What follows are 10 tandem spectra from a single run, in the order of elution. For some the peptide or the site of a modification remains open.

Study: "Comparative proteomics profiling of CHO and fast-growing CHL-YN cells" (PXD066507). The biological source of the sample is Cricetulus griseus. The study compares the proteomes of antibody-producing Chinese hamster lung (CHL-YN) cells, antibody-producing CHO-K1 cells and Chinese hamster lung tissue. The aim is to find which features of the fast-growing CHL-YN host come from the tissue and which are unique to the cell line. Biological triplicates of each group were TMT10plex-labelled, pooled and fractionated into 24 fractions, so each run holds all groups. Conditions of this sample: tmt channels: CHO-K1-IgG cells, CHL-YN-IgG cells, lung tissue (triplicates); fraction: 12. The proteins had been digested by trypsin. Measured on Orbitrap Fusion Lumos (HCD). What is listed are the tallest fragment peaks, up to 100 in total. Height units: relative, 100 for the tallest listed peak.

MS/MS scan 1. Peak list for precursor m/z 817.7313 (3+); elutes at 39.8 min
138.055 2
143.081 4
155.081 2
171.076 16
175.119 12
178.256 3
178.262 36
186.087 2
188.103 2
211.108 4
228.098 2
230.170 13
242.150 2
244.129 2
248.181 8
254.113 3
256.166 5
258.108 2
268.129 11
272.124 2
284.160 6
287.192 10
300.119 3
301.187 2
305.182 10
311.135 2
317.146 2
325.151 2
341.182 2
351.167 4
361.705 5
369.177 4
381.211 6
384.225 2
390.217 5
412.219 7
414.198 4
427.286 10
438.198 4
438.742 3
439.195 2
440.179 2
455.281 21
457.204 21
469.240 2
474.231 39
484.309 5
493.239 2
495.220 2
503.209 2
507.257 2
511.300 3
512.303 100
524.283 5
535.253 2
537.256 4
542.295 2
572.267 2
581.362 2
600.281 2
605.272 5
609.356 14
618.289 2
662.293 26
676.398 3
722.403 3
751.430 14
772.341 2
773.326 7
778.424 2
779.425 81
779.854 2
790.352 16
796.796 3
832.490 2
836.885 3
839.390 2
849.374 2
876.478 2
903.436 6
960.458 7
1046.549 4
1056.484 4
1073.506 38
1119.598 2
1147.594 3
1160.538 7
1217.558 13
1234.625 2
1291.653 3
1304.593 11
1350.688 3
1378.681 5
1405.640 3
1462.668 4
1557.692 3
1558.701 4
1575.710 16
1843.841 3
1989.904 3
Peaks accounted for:
y1+ +R 175.119
y4+ +P(ox)GE 474.231
y5+ +M 605.272
y6+ +G 662.293
y7+ +Q 790.352
y8+ +L 903.436
y9+ +G 960.458
y10+ +P(ox) 1073.506
y10++ 537.256
y11+ +S 1160.538
y12+ +G 1217.558
y13+ +S 1304.593
y14+ +T 1405.640
y15+ +G 1462.668
y16+ +P(ox) 1575.710
y17++ +P 836.885
b1+ +(tmt)-G 287.192
b3+ +PA 455.281
b4+ +G 512.303
b5+ +P 609.356
b6+ +P(ox) 722.403
b7+ +G 779.425
b8+ +P 876.478
b10+ +P(ox)G 1046.549
b11+ +T 1147.594
b12+ +S 1234.625
b13+ +G 1291.653
b14+ +S 1378.681
y4-NH3+ 457.204
y7-H2O+ 772.341
y7-NH3+ 773.326
y10-NH3+ 1056.484
y12-H2O++ 600.281
y16-H2O+ 1557.692
a3+ 427.286
a4+ 484.309
a5+ 581.362
a7+ 751.430
a11+ 1119.598
a14+ 1350.688
internal P(ox)G-CO 143.081
internal GP 155.081
internal P(ox)G 171.076
internal QG 186.087
internal PP(ox) 211.108
internal LQ 242.150
internal P(ox)GT-H2O 254.113
internal GSP(ox) 258.108
internal GPP(ox) 268.129
internal P(ox)GT 272.124
internal P(ox)GL 284.160
internal P(ox)GE 300.119
internal GPP(ox)G 325.151
internal PP(ox)GT 369.177
internal P(ox)GLQ 412.219
internal P(ox)GPP(ox)G 438.198
internal P(ox)GLQG 469.240
internal PAGPP(ox)G 493.239
internal P(ox)GTSGS 503.209
internal PP(ox)GPP(ox)G 535.253
tag ion 230.170
y16-H2O+ M+1 1558.701
Peptide call: (tmt)-GPAGPP(ox)GPP(ox)GTSGSP(ox)GLQGMP(ox)GER (more likely than not, 75%) or something unlisted (less likely, 25%)
Precursor neutral mass: 2450.172 Da

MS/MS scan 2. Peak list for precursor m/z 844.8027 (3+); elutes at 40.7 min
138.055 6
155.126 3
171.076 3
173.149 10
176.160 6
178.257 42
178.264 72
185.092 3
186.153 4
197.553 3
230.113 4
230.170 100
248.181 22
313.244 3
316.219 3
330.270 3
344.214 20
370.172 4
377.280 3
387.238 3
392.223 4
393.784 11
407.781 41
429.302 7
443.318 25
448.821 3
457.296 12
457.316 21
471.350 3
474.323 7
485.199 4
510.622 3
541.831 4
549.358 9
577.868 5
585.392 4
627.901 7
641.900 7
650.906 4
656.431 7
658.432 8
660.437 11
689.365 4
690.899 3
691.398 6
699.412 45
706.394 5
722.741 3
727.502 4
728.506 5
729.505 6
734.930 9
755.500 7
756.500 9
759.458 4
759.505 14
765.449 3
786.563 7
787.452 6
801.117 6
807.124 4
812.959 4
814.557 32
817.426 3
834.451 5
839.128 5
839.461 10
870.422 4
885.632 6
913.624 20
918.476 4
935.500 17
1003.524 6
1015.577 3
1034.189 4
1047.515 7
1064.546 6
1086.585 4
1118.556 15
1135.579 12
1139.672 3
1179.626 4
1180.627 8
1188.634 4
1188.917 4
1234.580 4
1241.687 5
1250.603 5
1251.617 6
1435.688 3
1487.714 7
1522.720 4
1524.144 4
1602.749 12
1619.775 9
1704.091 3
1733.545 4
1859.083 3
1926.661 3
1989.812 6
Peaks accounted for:
y4+ 706.394
y5+ +Q 834.451
y6+ +T 935.500
y7+ +E 1064.546
y8+ +A 1135.579
y9+ +N(deam) 1250.603
y11+ +GQ 1435.688
y12+ +S 1522.720
y13+ +P 1619.775
b1+ +(tmt)-N 344.214
b2+ +L 457.296
b3+ +K(tmt) 814.557
b3++ 407.781
b4+ +V 913.624
b4++ 457.316
b6++ +PS 549.358
b7++ +G 577.868
b8++ +Q 641.900
b9++ +N(deam) 699.412
b10++ +A 734.930
y4-NH3+ 689.365
y5-NH3+ 817.426
y6-NH3+ 918.476
y7-NH3+ 1047.515
y8-NH3+ 1118.556
y13-NH3+ 1602.749
y16-NH3++ 1086.585
b9-NH3++ 690.899
a1+ 316.219
a2+ 429.302
a3+ 786.563
a4+ 885.632
p-NH3+++ 839.128
internal PSGQ 370.172
internal PSGQN(deam) 485.199
tag ion 230.170
p-NH3+++ M+1 839.461
y9+ M+1 1251.617
Peptide call: (tmt)-NLK(tmt)VPSGQN(deam)AETQK(tmt)TDN (almost certain, 99%)
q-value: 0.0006; Precursor neutral mass: 2531.386 Da

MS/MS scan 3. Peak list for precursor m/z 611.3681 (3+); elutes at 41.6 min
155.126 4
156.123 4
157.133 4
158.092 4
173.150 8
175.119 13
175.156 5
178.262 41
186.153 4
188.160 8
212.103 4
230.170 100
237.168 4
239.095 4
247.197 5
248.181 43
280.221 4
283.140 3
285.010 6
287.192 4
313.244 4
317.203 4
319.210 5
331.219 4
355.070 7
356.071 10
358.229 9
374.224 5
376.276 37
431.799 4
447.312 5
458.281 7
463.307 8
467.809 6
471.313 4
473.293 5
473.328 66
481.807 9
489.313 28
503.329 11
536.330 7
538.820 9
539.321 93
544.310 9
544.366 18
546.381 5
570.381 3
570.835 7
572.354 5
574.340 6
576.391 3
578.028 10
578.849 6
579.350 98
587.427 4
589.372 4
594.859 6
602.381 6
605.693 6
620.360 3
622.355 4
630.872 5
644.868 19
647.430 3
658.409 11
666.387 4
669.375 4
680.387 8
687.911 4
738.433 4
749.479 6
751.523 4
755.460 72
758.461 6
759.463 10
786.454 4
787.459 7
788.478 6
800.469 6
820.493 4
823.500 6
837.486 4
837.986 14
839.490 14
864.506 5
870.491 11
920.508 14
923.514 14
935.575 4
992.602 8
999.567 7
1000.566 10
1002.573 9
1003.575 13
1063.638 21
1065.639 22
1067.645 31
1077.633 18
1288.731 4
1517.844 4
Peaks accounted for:
y1+ +K(tmt) 376.276
y2+ +P 473.328
y2++ 237.168
y3+ +A 544.366
y4+ +N 658.409
y5+ +P 755.460
y6+ +D 870.491
y8++ +FK(tmt) 687.911
b1+ +(tmt)-K(succ) 458.281
b3++ +FK(tmt) 481.807
b4+ +D 1077.633
b4++ 539.321
b6+ +PN 1288.731
b6++ 644.868
b7++ +A 680.387
y5-NH3+ 738.433
b3-NH3++ 473.293
p-NH3+++ 605.693
internal PNA 283.140
internal FK(tmt)D 620.360
tag ion 230.170
Peptide call: (tmt)-K(succ)FK(tmt)DPNAPK(tmt) (highly likely, 90%)
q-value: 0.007; Precursor neutral mass: 1831.082 Da

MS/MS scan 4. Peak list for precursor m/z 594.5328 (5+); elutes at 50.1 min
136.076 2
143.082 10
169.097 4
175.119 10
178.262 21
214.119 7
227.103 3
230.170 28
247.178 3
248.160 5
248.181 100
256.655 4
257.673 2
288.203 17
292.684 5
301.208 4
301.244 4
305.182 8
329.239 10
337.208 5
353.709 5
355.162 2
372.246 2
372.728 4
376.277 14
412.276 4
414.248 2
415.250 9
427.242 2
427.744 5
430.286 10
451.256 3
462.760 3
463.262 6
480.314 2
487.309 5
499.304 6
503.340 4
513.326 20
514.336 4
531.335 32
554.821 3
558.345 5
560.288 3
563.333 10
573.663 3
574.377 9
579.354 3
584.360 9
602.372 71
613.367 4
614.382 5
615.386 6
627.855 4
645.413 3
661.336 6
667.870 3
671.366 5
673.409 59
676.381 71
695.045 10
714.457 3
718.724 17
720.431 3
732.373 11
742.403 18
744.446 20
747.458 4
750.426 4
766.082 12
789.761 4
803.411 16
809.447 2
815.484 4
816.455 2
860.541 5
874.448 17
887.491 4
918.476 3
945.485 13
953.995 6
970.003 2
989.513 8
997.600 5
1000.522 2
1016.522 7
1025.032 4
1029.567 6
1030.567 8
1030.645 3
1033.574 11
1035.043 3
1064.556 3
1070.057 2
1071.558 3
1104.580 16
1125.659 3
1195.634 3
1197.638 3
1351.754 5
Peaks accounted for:
y1+ +K(tmt) 376.277
y3+ +EP 602.372
y4+ +A 673.409
y4++ 337.208
y5+ +A 744.446
y5++ 372.728
b1+ +(tmt)-A 301.208
b2+ +A 372.246
y3-H2O+ 584.360
y3-H2O++ 292.684
tag ion 230.170
Peptide call: (tmt)-AAVAGEDGRMIAGQVLDINLAAEPK(tmt) picked at isotope +1 (about even, 60%) or something unlisted (about even, 40%)
Precursor neutral mass: 2967.628 Da (M+1 peak)

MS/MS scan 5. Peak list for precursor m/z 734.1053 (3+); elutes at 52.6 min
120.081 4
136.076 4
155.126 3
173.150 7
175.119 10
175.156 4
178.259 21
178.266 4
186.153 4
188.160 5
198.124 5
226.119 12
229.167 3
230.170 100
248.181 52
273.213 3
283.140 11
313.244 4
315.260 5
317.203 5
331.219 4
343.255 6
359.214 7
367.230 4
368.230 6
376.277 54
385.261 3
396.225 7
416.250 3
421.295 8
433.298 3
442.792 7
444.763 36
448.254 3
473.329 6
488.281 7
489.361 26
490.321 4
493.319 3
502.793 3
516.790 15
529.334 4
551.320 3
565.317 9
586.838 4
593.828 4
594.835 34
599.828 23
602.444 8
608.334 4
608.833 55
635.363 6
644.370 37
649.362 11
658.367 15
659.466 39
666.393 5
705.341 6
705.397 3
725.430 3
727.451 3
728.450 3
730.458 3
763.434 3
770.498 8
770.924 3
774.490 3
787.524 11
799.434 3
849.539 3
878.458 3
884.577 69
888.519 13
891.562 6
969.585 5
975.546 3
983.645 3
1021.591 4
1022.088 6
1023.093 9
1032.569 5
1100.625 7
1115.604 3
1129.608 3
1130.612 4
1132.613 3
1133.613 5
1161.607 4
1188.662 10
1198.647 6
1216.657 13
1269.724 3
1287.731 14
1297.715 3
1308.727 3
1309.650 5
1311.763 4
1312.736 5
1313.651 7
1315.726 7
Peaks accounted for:
y1+ +K(tmt) 376.277
y2+ +L 489.361
y3+ +L 602.444
y4+ +G 659.466
y5+ +Q 787.524
y6+ +P 884.577
y6++ 442.792
y7+ +V 983.645
b1+ +(tmt)-E 359.214
b4+ +GK(tmt)D 888.519
b4++ 444.763
b5+ +S 975.546
b5++ 488.281
b6+ +G 1032.569
b6++ 516.790
b7++ +P 565.317
b8+ +S 1216.657
b8++ 608.833
b9+ +V 1315.726
b9++ 658.367
b11++ +PQ 770.924
b12++ +G 799.434
y5-NH3+ 770.498
y12-NH3++ 705.397
b8-H2O+ 1198.647
b8-H2O++ 599.828
b9-H2O+ 1297.715
b9-H2O++ 649.362
a1+ 331.219
a8+ 1188.662
a9+ 1287.731
internal PQ-CO 198.124
internal PQ 226.119
internal PQG 283.140
internal PQGL 396.225
tag ion 230.170
Peptide call: (tmt)-EGK(tmt)DSGPSVPQGLLK(tmt) picked at isotope +1 (almost certain, 99%)
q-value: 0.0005; Precursor neutral mass: 2199.294 Da (M+1 peak)

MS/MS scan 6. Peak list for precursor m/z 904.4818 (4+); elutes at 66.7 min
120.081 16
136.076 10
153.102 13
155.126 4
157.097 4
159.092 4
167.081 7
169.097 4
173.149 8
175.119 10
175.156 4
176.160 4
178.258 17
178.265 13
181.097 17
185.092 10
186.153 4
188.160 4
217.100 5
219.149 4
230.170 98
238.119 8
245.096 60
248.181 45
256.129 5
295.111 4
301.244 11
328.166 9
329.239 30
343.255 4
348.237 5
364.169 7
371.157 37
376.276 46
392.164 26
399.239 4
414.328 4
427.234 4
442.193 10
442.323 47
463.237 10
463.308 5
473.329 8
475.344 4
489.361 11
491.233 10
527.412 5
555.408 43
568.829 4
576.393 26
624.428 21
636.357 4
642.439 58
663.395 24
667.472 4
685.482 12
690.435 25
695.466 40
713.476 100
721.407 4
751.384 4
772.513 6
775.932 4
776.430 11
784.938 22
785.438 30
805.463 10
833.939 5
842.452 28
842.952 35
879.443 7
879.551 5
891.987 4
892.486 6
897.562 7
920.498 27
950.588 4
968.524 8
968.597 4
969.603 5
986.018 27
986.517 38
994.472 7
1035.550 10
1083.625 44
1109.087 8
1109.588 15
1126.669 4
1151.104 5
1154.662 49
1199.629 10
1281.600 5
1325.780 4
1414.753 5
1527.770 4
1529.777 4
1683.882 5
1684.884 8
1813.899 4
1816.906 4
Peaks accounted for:
y1+ +K(tmt) 376.276
y2+ +L 489.361
y3+ +S 576.393
y4+ +N 690.435
y5+ +D 805.463
y6+ +Y 968.524
y7+ +K(tmt) 1325.780
y7++ 663.395
y9++ +QD 784.938
y10+ +N(deam) 1683.882
y10++ 842.452
y11++ +V 891.987
y12++ +G 920.498
y13++ +M 986.018
y14++ +V 1035.550
y15++ +F 1109.087
b1+ +(tmt)-V 329.239
b2+ +I 442.323
b3+ +I 555.408
b4+ +S 642.439
b5+ +A 713.476
b7+ +PS 897.562
b8+ +A 968.597
b9+ +D 1083.625
b10+ +A 1154.662
y9-H2O++ 775.932
y9-NH3++ 776.430
y10-NH3++ 833.939
b4-H2O+ 624.428
b5-H2O+ 695.466
b7-H2O+ 879.551
b8-H2O+ 950.588
a1+ 301.244
a2+ 414.328
a3+ 527.412
a5+ 685.482
a10+ 1126.669
internal GV 157.097
internal PS-H2O 167.081
internal AP 169.097
internal PS 185.092
internal PM(ox)-CO 217.100
internal SAP-H2O 238.119
internal PM(ox) 245.096
internal SAP 256.129
internal M(ox)F 295.111
internal PSAD 371.157
internal PM(ox)F 392.164
internal PSADA 442.193
internal PM(ox)FV 491.233
internal DK(tmt)Y 636.357
internal DK(tmt)YD 751.384
immonium F 120.081
immonium Y 136.076
tag ion 230.170
y9++ M+1 785.438
y10++ M+1 842.952
y11++ M+1 892.486
b8+ M+1 969.603
y13++ M+1 986.517
y15++ M+1 1109.588
y10+ M+1 1684.884
Peptide call: (tmt)-VIISAPSADAPM(ox)FVMGVN(deam)QDK(tmt)YDNSLK(tmt) (almost certain, 98%)
Precursor neutral mass: 3613.898 Da

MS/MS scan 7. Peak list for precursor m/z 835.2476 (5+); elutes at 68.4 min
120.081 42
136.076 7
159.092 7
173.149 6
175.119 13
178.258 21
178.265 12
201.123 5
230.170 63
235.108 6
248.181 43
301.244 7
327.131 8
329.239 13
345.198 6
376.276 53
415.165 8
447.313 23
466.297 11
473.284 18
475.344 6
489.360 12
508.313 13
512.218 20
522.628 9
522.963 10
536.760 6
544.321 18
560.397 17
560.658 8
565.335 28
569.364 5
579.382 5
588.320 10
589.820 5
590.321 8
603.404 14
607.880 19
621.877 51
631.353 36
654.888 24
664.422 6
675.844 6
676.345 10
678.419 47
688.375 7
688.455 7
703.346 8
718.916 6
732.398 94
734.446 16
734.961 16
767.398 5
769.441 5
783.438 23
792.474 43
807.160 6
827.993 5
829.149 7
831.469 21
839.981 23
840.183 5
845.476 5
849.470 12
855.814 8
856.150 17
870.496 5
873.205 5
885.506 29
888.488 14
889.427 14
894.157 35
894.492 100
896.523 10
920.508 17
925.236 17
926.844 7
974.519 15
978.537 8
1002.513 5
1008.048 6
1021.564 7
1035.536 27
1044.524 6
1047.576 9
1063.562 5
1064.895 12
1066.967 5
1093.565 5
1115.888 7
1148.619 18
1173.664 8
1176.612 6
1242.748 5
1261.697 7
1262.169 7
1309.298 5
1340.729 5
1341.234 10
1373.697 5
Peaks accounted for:
y1+ +R 175.119
y4+ +ANL 473.284
y5+ +A 544.321
y6+ +S 631.353
y7+ +T 732.398
y8+ +V 831.469
y9+ +F 978.537
y10+ +D 1093.565
b1+ +(tmt)-V 329.239
b2+ +H 466.297
b3+ +L 579.382
b8++ 654.888
b10++ +GA 718.916
b11++ +E 783.438
b11+++ 522.628
b12++ +L 839.981
b13++ +I 896.523
b17+++ 855.814
b18++ +D 1340.729
b18+++ 894.157
a1+ 301.244
internal PAMD 415.165
internal PPAMD 512.218
internal DK(tmt)D 588.320
internal DK(tmt)DD 703.346
immonium F 120.081
immonium W 159.092
tag ion 230.170
b11+++ M+1 522.963
b17+++ M+1 856.150
b18+++ M+1 894.492
b18++ M+1 1341.234
Peptide call: (tmt)-VHLAEK(tmt)GDGAELIWDK(tmt)DDPPAMDFVTSAANLR picked at isotope +3 (almost certain, 99%)
Precursor neutral mass: 4171.202 Da (M+3 peak)

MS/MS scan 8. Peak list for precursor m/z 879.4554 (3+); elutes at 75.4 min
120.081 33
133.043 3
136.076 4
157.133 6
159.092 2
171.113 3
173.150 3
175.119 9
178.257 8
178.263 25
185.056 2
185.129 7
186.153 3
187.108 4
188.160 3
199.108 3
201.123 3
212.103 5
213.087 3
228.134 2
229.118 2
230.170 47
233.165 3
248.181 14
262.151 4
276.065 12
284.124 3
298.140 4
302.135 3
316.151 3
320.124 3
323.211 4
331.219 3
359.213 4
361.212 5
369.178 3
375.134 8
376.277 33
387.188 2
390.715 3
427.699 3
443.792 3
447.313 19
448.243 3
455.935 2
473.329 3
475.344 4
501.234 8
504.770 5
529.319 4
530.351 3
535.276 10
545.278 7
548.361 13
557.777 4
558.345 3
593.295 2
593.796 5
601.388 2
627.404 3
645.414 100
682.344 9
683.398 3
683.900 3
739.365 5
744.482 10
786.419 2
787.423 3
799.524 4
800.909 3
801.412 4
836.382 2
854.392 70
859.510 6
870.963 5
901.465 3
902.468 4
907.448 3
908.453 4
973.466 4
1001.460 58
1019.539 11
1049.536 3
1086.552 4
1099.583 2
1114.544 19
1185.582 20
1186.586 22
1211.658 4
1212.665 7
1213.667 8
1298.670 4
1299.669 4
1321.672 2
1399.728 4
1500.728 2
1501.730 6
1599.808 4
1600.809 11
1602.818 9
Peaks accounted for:
y1+ +K(tmt) 376.277
y2+ +A 447.313
y3+ +T 548.361
b1+ +(tmt)-M 361.212
b2+ +S 448.243
b3+ +S 535.276
b4+ +F 682.344
b5+ +G 739.365
b6+ +D 854.392
b7+ +F 1001.460
b8+ +I 1114.544
b9+ +A 1185.582
b10+ +L 1298.670
b12+ +SD 1500.728
b13+ +V 1599.808
y3-H2O+ 530.351
b6-H2O+ 836.382
a7+ 973.466
a8+ 1086.552
internal SDV-H2O 284.124
internal LSD-H2O 298.140
internal SDV 302.135
internal LSD 316.151
internal FGD 320.124
internal DVC(cam) 375.134
internal ALSD 387.188
immonium F 120.081
immonium C(cam) 133.043
tag ion 230.170
b9+ M+1 1186.586
b10+ M+1 1299.669
b12+ M+1 1501.730
b13+ M+1 1600.809
Peptide call: (tmt)-MSSFGDFIALSDVC(cam)DVP(ox)TAK(tmt) picked at isotope +2 (more likely than not, 80%) or something unlisted (less likely, 20%)
Precursor neutral mass: 2635.344 Da (M+2 peak)

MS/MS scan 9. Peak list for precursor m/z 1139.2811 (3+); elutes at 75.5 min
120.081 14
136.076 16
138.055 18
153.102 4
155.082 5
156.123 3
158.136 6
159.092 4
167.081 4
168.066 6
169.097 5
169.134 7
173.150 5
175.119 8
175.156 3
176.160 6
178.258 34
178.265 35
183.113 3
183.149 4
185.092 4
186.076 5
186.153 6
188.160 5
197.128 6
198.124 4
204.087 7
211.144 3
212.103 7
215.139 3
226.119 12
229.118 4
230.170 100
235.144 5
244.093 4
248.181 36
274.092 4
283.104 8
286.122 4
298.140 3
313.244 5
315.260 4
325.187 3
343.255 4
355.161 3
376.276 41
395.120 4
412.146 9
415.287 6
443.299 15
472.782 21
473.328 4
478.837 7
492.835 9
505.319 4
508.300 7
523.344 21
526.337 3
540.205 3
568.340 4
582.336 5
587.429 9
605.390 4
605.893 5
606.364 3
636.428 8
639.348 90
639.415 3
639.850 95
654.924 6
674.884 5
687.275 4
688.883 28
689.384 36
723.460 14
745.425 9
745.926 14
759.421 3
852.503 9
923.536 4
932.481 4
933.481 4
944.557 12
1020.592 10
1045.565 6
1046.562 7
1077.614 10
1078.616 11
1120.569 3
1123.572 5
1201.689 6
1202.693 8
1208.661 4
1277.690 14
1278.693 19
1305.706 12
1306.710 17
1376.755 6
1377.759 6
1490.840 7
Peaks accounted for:
y1+ +K(tmt) 376.276
y2+ +F 523.344
y3+ +L 636.428
y4+ +S 723.460
y5+ +E 852.503
y6+ +A 923.536
y7+ +P 1020.592
y8+ +G 1077.614
y9+ +M 1208.661
y10+ +P 1305.706
b1+ +(tmt)-K(tmt) 587.429
b4+ +NQD 944.557
b4++ 472.782
b5++ +A 508.300
b7+ +FD 1277.690
b7++ 639.348
b8+ +V 1376.755
b8++ 688.883
b9++ +I 745.425
internal GPA 226.119
internal PMG 286.122
internal PAE 298.140
internal GPAE 355.161
immonium F 120.081
tag ion 230.170
b7++ M+1 639.850
b8++ M+1 689.384
b9++ M+1 745.926
y8+ M+1 1078.616
b7+ M+1 1278.693
y10+ M+1 1306.710
b8+ M+1 1377.759
Peptide call: (tmt)-K(tmt)NQDAFDVIITDSSDPMGPAESLFK(tmt) picked at isotope +3 (highly likely, 90%)
Precursor neutral mass: 3414.821 Da (M+3 peak)

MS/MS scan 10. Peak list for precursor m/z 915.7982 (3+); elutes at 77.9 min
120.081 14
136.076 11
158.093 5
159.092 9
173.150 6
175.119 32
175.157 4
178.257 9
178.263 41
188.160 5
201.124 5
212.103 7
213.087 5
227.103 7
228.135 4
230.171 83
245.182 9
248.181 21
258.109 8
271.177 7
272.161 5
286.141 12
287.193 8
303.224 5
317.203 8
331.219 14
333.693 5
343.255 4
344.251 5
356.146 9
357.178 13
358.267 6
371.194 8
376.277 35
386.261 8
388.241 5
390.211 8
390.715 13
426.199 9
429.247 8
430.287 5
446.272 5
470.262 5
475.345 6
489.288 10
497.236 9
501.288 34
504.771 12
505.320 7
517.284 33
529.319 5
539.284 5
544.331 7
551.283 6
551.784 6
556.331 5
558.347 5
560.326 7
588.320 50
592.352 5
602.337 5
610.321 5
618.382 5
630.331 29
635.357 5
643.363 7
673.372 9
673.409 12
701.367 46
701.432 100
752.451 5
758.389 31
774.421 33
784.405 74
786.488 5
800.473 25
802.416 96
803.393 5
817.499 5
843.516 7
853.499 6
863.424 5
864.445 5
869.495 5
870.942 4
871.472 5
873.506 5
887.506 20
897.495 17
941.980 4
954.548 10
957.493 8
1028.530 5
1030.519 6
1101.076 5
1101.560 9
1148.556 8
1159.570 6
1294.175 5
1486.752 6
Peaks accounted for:
y1+ +R 175.119
y4+ +SAG 390.211
y9+ 863.424
y12+ +GID 1148.556
b1+ +(tmt)-G 287.193
b4+ +NLE 643.363
b5+ +C(cam) 803.393
b7+ +LN 1030.519
b8+ +A 1101.560
y1-NH3+ 158.093
tag ion 230.171
Peptide call: (tmt)-GNLEC(cam)LNAILMHGIDVATSDSAGR picked at isotope +2 (more likely than not, 75%) or something unlisted (less likely, 25%)
Precursor neutral mass: 2744.373 Da (M+2 peak)